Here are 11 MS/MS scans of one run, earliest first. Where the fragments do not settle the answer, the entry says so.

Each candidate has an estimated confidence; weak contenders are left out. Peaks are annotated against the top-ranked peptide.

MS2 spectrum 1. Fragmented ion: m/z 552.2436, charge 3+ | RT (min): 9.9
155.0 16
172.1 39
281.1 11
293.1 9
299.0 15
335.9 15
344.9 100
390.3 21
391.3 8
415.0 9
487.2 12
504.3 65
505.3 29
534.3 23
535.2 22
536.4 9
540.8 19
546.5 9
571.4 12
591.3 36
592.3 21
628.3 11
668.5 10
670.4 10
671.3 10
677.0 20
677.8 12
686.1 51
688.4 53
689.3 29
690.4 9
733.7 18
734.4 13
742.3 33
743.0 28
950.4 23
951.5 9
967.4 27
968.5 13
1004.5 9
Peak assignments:
  390.3 y3
  504.3 y4
  591.3 y5
  688.4 y6
  344.9 y6^2+
  1004.5 y9
  571.4 y10^2+
  628.3 y11^2+
  686.1 y12^2+
  742.3 y13^2+
  172.1 b2
  967.4 b9
  487.2 y4-NH3
  670.4 y6-H2O
  671.3 y6-NH3
  950.4 b9-NH3
  546.5 prec-H2O^3+
  505.3 y4 isotope
  689.3 y6 isotope
  951.5 b9-NH3 isotope
  968.5 b9 isotope
Peptide call: GNLDNHSN(+0.98)NPSNTNR (tentative); GNLDNHSNN(+0.98)PSNTNR (tentative)

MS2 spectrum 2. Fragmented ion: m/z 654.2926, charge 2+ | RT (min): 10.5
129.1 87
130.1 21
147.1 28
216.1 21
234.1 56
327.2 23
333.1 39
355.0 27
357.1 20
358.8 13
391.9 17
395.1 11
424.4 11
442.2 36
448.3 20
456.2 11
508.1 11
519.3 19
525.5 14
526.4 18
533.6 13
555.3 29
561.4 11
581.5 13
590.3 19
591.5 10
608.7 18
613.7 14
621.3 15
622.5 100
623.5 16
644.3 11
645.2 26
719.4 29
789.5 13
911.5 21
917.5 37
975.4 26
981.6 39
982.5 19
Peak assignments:
  147.1 y1
  234.1 y2
  333.1 y3
  448.3 y4
  519.3 y5
  590.3 y6
  719.4 y7
  981.6 y9
  555.3 y10^2+
  327.2 b3
  442.2 b4
  975.4 b9
  581.5 b11^2+
  129.1 y1-H2O
  645.2 prec-H2O^2+
  982.5 y9 isotope
Peptide call: TD(-18.01)KDM(+15.99)EAADVSK (leaning); T(-18.01)DKDM(+15.99)EAADVSK (doubtful)

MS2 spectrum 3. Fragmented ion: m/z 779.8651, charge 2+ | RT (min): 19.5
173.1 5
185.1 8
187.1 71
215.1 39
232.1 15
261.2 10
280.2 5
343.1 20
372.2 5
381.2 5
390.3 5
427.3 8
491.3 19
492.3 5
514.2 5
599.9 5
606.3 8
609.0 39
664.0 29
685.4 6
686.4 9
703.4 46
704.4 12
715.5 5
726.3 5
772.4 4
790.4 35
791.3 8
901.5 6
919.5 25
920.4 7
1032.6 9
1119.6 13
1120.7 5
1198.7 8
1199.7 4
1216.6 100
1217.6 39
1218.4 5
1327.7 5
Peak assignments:
  261.2 y2
  390.3 y3
  491.3 y4
  606.3 y5
  703.4 y6
  790.4 y7
  919.5 y8
  1032.6 y9
  1119.6 y10
  1216.6 y11
  609.0 y11^2+
  215.1 b2
  343.1 b3
  372.2 y3-H2O
  685.4 y6-H2O
  686.4 y6-NH3
  772.4 y7-H2O
  901.5 y8-H2O
  1198.7 y11-H2O
  599.9 y11-H2O^2+
  1327.7 y12-NH3
  664.0 y12-H2O^2+
  187.1 a2
  492.3 y4 isotope
  704.4 y6 isotope
  791.3 y7 isotope
  920.4 y8 isotope
  1120.7 y10 isotope
  1217.6 y11 isotope
Peptide call: DVQPSIESPN(+0.98)TENK (confident)
Backbone bonds with an ion: 11 of 13; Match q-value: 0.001

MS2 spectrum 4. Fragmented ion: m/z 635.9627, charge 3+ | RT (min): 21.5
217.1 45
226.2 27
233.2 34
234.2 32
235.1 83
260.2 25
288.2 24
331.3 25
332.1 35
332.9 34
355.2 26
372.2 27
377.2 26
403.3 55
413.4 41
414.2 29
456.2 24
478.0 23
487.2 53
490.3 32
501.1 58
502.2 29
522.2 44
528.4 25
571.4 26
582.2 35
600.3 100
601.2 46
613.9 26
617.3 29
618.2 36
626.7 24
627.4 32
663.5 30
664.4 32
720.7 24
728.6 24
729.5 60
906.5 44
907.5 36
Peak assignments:
  235.1 y2
  372.2 b4
  487.2 b5
  600.3 b6
  413.4 b8^2+
  478.0 b9^2+
  528.4 b10^2+
  664.4 b13^2+
  355.2 b4-NH3
  601.2 b6 isotope
Peptide call: VSKGDLPQETSANEVDSQ(+0.98) selected as M+1 (tentative); VSKGDLPQETSAN(+0.98)EVDSQ selected as M+1 (doubtful)

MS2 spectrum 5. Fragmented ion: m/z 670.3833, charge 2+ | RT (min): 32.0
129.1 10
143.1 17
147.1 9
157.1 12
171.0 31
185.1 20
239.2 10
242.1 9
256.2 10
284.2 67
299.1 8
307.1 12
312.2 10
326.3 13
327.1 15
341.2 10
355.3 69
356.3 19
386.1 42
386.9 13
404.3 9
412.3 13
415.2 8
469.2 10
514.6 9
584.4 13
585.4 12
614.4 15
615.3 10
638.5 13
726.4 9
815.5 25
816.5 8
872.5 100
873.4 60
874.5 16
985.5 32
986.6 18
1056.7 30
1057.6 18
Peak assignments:
  147.1 y1
  404.3 y4
  614.4 y6
  815.5 y9
  872.5 y10
  985.5 y11
  1056.7 y12
  171.0 b2
  284.2 b3
  355.3 b4
  726.4 b9
  129.1 y1-H2O
  143.1 a2
  256.2 a3
  356.3 b4 isotope
  816.5 y9 isotope
  873.4 y10 isotope
  986.6 y11 isotope
  1057.6 y12 isotope
Peptide call: AVIAIGGGSPIDAAK (confident)
Backbone bonds with an ion: 8 of 14; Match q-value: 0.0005

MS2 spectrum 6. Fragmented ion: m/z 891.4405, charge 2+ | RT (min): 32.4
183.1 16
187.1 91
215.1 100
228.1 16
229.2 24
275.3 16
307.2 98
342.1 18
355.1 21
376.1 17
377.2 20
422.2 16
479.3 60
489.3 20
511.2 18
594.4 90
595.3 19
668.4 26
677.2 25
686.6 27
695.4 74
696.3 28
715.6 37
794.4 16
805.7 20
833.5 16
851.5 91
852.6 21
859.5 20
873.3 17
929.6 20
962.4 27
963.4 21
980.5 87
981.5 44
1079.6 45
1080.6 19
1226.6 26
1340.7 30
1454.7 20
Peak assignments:
  275.3 y2
  422.2 y3
  479.3 y4
  594.4 y5
  695.4 y6
  794.4 y7
  851.5 y8
  980.5 y9
  1079.6 y10
  1226.6 y11
  1340.7 y12
  1454.7 y13
  215.1 b2
  833.5 y8-H2O
  962.4 y9-H2O
  187.1 a2
  595.3 y5 isotope
  696.3 y6 isotope
  852.6 y8 isotope
  963.4 y9-H2O isotope
  981.5 y9 isotope
  1080.6 y10 isotope
Peptide call: TLINNM(+15.99)VEGVTN(+0.98)GFQK (confident)
Backbone bonds with an ion: 13 of 15; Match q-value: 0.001

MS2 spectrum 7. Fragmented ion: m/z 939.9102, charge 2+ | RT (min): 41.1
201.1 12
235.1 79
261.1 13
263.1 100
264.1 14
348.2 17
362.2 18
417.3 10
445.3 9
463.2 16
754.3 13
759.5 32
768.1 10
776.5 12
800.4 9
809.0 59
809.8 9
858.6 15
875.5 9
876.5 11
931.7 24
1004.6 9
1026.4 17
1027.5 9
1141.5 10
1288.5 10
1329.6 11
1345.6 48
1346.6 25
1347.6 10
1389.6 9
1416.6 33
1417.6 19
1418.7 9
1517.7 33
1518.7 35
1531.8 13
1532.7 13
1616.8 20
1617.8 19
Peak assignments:
  261.1 y2
  348.2 y3
  754.3 y7
  1004.6 y9
  1141.5 y10
  1288.5 y11
  1345.6 y12
  1517.7 y14
  759.5 y14^2+
  1616.8 y15
  809.0 y15^2+
  858.6 y16^2+
  263.1 b2
  362.2 b3
  875.5 b8
  1329.6 b12
  1531.8 b14
  445.3 b4-H2O
  235.1 a2
  463.2 y4 or b4
  1416.6 y13 or b13
  1346.6 y12 isotope
  1518.7 y14 isotope
  1532.7 b14 isotope
  1617.8 y15 isotope
Peptide call: YVVTAGFDSYGFSDSNK, carrying a sodium ion in place of a proton (+21.982 Da) at an undetermined site (fairly confident)

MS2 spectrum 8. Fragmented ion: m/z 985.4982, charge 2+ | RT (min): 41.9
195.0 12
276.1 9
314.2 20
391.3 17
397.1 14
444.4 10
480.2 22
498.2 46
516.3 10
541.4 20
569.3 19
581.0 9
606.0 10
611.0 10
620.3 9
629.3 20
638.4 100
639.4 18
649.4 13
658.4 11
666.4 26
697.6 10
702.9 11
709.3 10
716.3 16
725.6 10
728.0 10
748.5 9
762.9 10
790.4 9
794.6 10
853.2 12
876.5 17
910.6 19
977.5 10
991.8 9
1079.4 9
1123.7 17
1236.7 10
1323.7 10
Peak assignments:
  444.4 y4
  541.4 y5
  638.4 y6
  910.6 y9
  1123.7 y11
  1236.7 y12
  1323.7 y13
  728.0 y14^2+
  314.2 b3
  516.3 b5
  748.5 y7-H2O
  498.2 b5-H2O
  629.3 b6-H2O
  716.3 b7-H2O
  639.4 y6 isotope
Peptide call: (+27.99)-ADVTTMSINVGSQPPPVTK (fairly confident)
Backbone bonds with an ion: 9 of 18; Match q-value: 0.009

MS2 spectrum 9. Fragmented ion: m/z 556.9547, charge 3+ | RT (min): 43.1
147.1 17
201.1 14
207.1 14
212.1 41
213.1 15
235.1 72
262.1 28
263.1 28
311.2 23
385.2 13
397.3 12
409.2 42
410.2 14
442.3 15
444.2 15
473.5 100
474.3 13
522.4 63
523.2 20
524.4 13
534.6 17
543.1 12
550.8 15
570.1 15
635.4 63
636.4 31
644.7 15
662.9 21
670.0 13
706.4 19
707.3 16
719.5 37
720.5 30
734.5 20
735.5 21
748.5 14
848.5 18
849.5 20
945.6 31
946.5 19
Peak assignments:
  147.1 y1
  262.1 y2
  409.2 y3
  635.4 y5
  734.5 y6
  848.5 y7
  945.6 y8
  473.5 y8^2+
  263.1 b2
  706.4 b7-H2O
  235.1 a2
  522.4 y4 or b5
  410.2 y3 isotope
  636.4 y5 isotope
  946.5 y8 isotope
Peptide call: VYTGTN(+0.98)SPNVLLFDK (tentative); VYTGTNSPN(+0.98)VLLFDK (doubtful)

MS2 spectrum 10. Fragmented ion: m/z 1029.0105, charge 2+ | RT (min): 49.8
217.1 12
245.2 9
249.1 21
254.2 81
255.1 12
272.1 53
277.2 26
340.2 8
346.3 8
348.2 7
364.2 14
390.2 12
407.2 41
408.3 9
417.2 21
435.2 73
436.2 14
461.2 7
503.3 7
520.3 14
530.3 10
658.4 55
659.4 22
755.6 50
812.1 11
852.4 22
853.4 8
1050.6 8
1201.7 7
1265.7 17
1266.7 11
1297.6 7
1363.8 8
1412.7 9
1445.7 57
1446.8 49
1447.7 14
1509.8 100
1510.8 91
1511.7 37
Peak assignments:
  658.4 y6
  1265.7 y11
  1412.7 y12
  1509.8 y13
  755.6 y13^2+
  812.1 y14^2+
  272.1 b3
  435.2 b4
  254.2 b3-H2O
  417.2 b4-H2O
  530.3 b5-H2O
  407.2 a4
  520.3 a5
  436.2 b4 isotope
  659.4 y6 isotope
  1266.7 y11 isotope
  1510.8 y13 isotope
Peptide call: ASIYIPFSEQ(+0.98)M(+15.99)DPTTLVK (leaning)

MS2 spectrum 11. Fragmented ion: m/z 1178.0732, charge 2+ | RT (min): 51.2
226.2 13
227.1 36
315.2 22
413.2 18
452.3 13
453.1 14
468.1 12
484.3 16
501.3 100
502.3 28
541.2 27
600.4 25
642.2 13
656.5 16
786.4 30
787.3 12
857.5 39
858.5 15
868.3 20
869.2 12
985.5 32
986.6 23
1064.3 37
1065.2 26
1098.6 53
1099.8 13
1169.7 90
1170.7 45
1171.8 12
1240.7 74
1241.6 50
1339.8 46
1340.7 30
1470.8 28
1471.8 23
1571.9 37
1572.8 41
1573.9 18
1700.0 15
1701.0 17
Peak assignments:
  501.3 y4
  600.4 y5
  786.4 y7
  857.5 y8
  985.5 y9
  1098.6 y10
  1240.7 y12
  1339.8 y13
  1470.8 y14
  1571.9 y15
  1700.0 y16
  656.5 b5
  484.3 y4-NH3
  226.2 b2-H2O
  227.1 b2-NH3
  452.3 b4-H2O
  453.1 b4-NH3
  868.3 b7-NH3
  502.3 y4 isotope
  787.3 y7 isotope
  858.5 y8 isotope
  869.2 b7-NH3 isotope
  986.6 y9 isotope
  1099.8 y10 isotope
  1241.6 y12 isotope
  1340.7 y13 isotope
  1471.8 y14 isotope
  1572.8 y15 isotope
  1701.0 y16 isotope
Peptide call: QDPEWQTMVAALQAGQ(+0.98)VPTQR (fairly confident)
Backbone bonds with an ion: 11 of 20; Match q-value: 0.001

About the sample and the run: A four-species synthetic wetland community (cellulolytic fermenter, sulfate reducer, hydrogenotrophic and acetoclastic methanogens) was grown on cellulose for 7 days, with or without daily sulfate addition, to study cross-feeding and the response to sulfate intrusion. Experimental condition: organism: Ruminiclostridium cellulolyticum + Desulfovibrio vulgaris + Methanospirillum hungatei + Methanosaeta concilii; strain: H10 + Hildenborough + JF-1 + GP6; material: cells (quad-culture cell pellet); medium: modified VM medium with 10 g/L cellulose. The peptides result from digestion with trypsin. Fragmentation: HCD; instrument: LTQ Orbitrap Elite. Fragment m/z values are accurate only to about 0.5.